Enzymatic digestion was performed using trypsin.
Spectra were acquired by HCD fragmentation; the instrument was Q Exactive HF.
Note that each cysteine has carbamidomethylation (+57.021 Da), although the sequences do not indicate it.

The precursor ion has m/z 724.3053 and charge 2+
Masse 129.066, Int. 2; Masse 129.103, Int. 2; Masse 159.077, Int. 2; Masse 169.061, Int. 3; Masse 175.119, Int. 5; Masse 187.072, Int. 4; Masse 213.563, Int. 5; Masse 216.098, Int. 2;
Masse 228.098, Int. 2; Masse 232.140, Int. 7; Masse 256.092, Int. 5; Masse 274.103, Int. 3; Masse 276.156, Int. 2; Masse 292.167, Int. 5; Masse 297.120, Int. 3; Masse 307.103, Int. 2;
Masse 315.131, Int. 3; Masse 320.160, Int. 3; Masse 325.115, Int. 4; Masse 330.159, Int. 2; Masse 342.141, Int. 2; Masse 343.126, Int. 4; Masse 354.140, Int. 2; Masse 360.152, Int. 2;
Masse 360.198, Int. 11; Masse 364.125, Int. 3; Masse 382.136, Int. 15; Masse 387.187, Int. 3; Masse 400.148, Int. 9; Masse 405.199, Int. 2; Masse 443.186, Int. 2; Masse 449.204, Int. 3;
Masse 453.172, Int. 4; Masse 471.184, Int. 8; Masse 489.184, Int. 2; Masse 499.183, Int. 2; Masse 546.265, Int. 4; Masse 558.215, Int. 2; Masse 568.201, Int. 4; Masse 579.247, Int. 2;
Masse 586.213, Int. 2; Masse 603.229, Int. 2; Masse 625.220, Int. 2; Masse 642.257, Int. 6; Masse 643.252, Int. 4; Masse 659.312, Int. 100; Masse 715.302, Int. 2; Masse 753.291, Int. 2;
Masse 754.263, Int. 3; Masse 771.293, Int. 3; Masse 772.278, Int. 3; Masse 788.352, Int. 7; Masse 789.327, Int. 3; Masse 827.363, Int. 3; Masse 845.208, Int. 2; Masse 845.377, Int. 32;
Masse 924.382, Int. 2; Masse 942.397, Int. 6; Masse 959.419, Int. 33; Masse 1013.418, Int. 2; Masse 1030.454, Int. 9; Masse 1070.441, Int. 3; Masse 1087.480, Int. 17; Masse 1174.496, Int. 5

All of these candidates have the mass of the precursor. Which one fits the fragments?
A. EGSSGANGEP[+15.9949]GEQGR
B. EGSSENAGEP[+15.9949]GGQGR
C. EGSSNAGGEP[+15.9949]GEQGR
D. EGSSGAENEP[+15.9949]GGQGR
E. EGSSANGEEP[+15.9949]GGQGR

Candidate A, EGSSGANGEP[+15.9949]GEQGR.

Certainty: 90%
Labelled peaks: 659.312 [y6] | 959.419 [y9] | 845.377 [y8] | 1087.480 [y11] | 360.198 [y3] | 400.148 [b5-H2O] | 1030.454 [y10] | 471.184 [b6-H2O] | 232.140 [y2] | 788.352 [y7] | 642.257 [b8-H2O] | 942.397 [y9-NH3] | 256.092 [b3-H2O] | 1174.496 [y12] | 175.119 [y1] | 187.072 [b2] | 343.126 [b4-H2O] | 546.265 [y5] | 1070.441 [y11-NH3] | 274.103 [b3] | 827.363 [y8-H2O] | 297.120 [internal GEQ-H2O] | 315.131 [internal GEQ] | 772.278 [b9-NH3] | 771.293 [b9-H2O] | 169.061 [b2-H2O] | 715.302 [precursor-H2O 2+] | 129.066 [internal GA] | 579.247 [y12-NH3 2+] | 586.213 [b7-NH3] | 603.229 [b7] | 216.098 [internal SGA] | 1013.418 [y10-NH3] | 159.077 [a2]